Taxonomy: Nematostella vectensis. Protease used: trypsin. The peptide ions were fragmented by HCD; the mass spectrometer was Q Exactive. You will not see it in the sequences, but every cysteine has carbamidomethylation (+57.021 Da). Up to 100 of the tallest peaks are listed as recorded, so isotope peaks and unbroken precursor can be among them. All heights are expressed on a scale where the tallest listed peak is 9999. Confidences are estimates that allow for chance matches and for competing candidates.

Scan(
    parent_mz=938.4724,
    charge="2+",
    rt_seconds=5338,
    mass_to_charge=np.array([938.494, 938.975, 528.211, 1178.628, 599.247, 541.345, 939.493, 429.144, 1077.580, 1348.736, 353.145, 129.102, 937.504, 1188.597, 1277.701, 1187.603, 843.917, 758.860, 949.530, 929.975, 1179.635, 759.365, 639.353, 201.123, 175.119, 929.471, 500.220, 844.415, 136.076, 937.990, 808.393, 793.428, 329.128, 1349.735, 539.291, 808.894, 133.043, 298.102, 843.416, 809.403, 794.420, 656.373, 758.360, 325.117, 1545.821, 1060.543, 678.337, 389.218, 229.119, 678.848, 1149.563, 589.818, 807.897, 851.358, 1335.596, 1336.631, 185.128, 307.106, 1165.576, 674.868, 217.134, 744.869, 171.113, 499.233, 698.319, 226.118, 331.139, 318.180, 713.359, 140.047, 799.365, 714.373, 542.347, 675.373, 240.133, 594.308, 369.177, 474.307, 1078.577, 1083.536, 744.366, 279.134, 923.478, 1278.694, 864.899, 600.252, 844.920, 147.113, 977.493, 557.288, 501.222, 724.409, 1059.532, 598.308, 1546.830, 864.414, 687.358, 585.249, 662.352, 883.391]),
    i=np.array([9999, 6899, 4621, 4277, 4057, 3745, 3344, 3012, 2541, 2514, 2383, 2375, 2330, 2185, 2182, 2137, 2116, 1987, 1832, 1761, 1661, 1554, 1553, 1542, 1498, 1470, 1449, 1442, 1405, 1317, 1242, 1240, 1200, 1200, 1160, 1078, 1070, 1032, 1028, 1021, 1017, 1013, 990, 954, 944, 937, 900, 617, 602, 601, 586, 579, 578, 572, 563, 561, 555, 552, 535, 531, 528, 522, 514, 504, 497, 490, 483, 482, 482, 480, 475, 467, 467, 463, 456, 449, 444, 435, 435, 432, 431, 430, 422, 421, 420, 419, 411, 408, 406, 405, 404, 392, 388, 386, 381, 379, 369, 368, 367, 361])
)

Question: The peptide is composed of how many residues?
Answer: Length: 19 residues.

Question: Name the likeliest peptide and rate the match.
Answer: (-17.03)-QGEMVAVTGAGVHDGPVLR
Confidence: near certain, 99%

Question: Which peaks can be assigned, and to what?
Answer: 171.113: internal VA, 175.119: y1, 201.123: internal VT, 298.102: b3, 369.177: internal DGPV, 429.144: b4, 500.220: a5, 501.222: a5 iso1, 528.211: b5, 539.291: y11^2+, 541.345: y5, 542.347: y5 iso1, 589.818: y12^2+, 599.247: b6, 600.252: b6 iso1, 639.353: y13^2+, 656.373: y6, 674.868: y14^2+, 675.373: y14^2+ iso1, 698.319: b7, 724.409: y15^2+, 793.428: y7, 799.365: b8, 929.471: prec-H2O^2+, 929.975: prec-H2O^2+ iso1, 949.530: y9, 1060.543: y11-NH3, 1077.580: y11, 1078.577: y11 iso1, 1178.628: y12, 1179.635: y12 iso1, 1277.701: y13, 1278.694: y13 iso1, 1335.596: b14, 1348.736: y14, 1349.735: y14 iso1

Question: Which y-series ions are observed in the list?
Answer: y1, y5, y6, y7, y9, y11, y12, y13, y14 and y15.

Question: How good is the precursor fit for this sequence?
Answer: m/z calculated: 938.4727. Resulting error: -0.3 ppm.